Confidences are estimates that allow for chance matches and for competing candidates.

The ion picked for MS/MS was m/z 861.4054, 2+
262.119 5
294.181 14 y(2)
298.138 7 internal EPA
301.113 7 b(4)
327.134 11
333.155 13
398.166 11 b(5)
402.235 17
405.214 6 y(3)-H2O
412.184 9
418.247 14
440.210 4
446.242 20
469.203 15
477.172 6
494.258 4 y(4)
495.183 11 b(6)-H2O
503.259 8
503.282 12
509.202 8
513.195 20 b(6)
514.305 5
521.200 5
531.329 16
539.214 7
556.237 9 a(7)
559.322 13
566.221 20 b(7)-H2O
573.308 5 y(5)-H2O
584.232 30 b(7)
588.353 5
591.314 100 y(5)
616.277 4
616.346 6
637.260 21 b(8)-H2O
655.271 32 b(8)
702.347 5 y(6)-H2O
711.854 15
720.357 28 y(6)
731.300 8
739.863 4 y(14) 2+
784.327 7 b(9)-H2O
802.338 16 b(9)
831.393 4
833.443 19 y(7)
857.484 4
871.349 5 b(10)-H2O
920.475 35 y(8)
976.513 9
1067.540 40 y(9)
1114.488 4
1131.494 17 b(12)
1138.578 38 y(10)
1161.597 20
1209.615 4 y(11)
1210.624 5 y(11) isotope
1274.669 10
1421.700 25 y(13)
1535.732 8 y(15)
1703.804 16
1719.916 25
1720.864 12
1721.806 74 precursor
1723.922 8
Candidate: ADGGPDAAFSLEPAEFK
How sure: 0.99
PTMs: none; Formula: C77H112N18O27; Calculated monoisotopic mass: 1720.7944 Da; Error: +1.1 ppm; Backbone bonds with an ion: 13 of 16; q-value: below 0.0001; Protein's organism: Caulobacter vibrioides; Measured neutral mass: 1720.796 Da; Order not shown by the fragments: A1-D2, A14-E15, F16-K17

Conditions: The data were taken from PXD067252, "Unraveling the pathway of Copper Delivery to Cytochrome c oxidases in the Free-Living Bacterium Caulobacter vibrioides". Sample: Caulobacter vibrioides NA1000. Experimental condition: strain: NA1000; material: whole cells. Proteins were cut into peptides with trypsin. Acquisition was done on timsTOF Pro.